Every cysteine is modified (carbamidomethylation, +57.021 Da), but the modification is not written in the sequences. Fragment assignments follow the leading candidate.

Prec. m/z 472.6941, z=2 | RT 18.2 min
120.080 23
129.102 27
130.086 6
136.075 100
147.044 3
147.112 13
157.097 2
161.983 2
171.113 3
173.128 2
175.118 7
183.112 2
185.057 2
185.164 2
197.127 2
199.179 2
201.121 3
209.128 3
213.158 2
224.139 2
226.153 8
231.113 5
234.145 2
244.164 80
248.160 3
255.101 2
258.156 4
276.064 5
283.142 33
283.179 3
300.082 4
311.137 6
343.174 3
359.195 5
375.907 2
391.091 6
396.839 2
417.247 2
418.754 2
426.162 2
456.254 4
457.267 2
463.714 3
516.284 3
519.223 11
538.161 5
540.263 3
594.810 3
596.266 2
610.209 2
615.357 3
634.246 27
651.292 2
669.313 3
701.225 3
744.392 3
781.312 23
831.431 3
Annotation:
imm. Y 136.075
y(2)+ 244.164
a(2)+ 283.142
y(1)-H2O+ 129.102
y(5)+ 634.246
y(6)+ 781.312
imm. F 120.080
y(1)+ 147.112
y(4)+ 519.223
y(2)-H2O+ 226.153
y(1)-NH3+ 130.086
b(2)+ 311.137
int DCD 391.091
int FDCD 538.161
int DC 276.064
y(3)+ 359.195
b(5)+ 701.225
b(3)+ 426.162
Peptide: YFDCDPK (99%)
Modifications: only the fixed ones; Cleavages seen: 6 of 6; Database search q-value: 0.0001; Source protein: Tubulin-specific chaperone B (tbcb-1, Q20728); Organism: Caenorhabditis elegans; Residues whose order the peaks leave open: none

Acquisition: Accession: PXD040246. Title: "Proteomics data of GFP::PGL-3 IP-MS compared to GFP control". Sampled organism(s): Caenorhabditis elegans. The sample: material: embryos; treatment: heat stress (26 °C); extract: GFP-Trap immunoprecipitation. Proteolytic enzyme: trypsin. Spectra were recorded on Orbitrap Exploris 480 using HCD fragmentation.